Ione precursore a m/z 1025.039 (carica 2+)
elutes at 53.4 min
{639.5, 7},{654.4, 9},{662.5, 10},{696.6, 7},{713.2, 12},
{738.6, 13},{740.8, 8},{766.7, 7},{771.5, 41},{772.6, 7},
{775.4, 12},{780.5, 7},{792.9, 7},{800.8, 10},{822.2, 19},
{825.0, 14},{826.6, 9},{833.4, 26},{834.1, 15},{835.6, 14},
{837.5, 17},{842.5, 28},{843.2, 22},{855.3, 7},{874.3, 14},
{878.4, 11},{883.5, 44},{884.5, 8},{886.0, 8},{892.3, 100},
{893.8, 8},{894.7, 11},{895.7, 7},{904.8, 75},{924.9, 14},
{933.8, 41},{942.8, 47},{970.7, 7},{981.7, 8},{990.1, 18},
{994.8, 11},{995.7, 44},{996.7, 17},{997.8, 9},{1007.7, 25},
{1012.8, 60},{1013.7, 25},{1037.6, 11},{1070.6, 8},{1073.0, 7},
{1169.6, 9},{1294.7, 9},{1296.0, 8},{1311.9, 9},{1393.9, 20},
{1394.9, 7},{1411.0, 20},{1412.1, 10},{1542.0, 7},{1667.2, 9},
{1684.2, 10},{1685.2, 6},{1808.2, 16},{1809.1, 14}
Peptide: QIPLARFGEPSDVSSVVTF - 0.99
PTMs: none
Chemical formula: C93H145N23O29
Monoisotopic mass: 2048.0579 Da
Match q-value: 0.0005
Protein: 3-oxoacyl-[acyl-carrier-protein] reductase FabG (fabG, P51831)
Residues: 206-224
Measured neutral mass: 2048.063 Da
Termini: one end was not made by the enzyme
Annotated peaks: 639.5 y6+, 662.5 b6-NH3+, 738.6 y7+, 826.6 b7+, 835.6 y8-H2O+, 883.5 b8+, 884.5 b8+ M+1, 892.3 b17++, 904.8 y17++, 933.8 b18-H2O++, 942.8 b18++, 994.8 b9-H2O+, 995.7 b9-NH3+, 996.7 b9-NH3+ M+1, 1012.8 b9+, 1013.7 b9+ M+1, 1037.6 y10+, 1294.7 b12-NH3+, 1311.9 b12+, 1393.9 b13-NH3+, 1394.9 b13-NH3+ M+1, 1411.0 b13+, 1412.1 b13+ M+1, 1684.2 b16+, 1685.2 b16+ M+1, 1808.2 y17+, 1809.1 y17+ M+1

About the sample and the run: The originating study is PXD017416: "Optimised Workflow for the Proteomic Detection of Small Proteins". Source organism: Bacillus subtilis subsp. subtilis str. 168. Conditions of this sample: strain: 168 trp+; material: cells (intracellular proteins); extract: Lys-C digest; method: LTQ Orbitrap Elite, CID. Ions fragmented via CID. Fragment m/z values are accurate only to about 0.5.